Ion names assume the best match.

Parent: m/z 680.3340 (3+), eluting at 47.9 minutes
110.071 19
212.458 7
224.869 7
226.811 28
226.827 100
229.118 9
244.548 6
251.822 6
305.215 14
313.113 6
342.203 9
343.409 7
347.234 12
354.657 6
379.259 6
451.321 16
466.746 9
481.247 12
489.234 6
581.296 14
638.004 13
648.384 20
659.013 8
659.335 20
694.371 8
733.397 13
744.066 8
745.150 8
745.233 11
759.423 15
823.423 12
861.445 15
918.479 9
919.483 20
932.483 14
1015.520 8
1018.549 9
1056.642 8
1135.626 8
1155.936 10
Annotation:
110.071 Imm-H
305.215 whole tag
466.746 y9^2+
581.296 b2
759.423 b4-64
823.423 b4
861.445 y8
932.483 y9
1015.520 y10-64
Interpretation: [TMTpro]-EM[Oxidation]LEHM[Oxidation]ASTLAQGER
How sure: strong
Modified residues: a TMTpro tag on the N-terminus, oxidation on M2 and oxidation on M6
Monoisotopic mass: 2037.9784 Da
Precursor mass error: +0.9 ppm
Intensity explained: 23%
Backbone bonds with an ion: 4 of 14
Order not shown by the fragments: E1-M2, L3-E4, H5-M6, S8-R15

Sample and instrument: The digest was prepared with trypsin. MS instrument: Orbitrap Fusion Lumos.